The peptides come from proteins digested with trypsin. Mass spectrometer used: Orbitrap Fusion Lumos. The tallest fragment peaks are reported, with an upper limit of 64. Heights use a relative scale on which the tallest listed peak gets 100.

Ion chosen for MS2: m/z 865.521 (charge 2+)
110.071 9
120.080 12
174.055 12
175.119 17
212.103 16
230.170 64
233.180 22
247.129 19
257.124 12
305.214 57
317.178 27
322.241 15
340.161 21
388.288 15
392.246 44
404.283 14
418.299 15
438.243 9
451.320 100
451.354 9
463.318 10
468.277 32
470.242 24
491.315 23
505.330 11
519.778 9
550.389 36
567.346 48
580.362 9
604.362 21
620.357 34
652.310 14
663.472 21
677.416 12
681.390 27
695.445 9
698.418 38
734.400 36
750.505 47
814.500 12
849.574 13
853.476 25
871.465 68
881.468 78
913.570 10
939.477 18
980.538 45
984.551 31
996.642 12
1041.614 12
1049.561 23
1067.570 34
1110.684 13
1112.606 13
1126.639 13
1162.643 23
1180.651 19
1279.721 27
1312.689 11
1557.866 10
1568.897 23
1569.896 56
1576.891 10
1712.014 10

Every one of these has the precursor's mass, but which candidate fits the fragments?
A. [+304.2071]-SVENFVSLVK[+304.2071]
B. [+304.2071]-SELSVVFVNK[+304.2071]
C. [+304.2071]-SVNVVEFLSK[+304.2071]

Option A.

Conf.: firm, 99%
Peak identities: 451.320 -> y1+, 550.389 -> y2+, 663.472 -> y3+, 750.505 -> y4+, 849.574 -> y5+, 996.642 -> y6+, 1110.684 -> y7+, 392.246 -> b1+, 491.315 -> b2+, 620.357 -> b3+, 734.400 -> b4+, 881.468 -> b5+, 980.538 -> b6+, 1067.570 -> b7+, 1180.651 -> b8+, 1279.721 -> b9+, 1049.561 -> b7-H2O+, 1162.643 -> b8-H2O+, 463.318 -> a2+, 853.476 -> a5+, 120.080 -> F immonium, 305.214 -> tag ion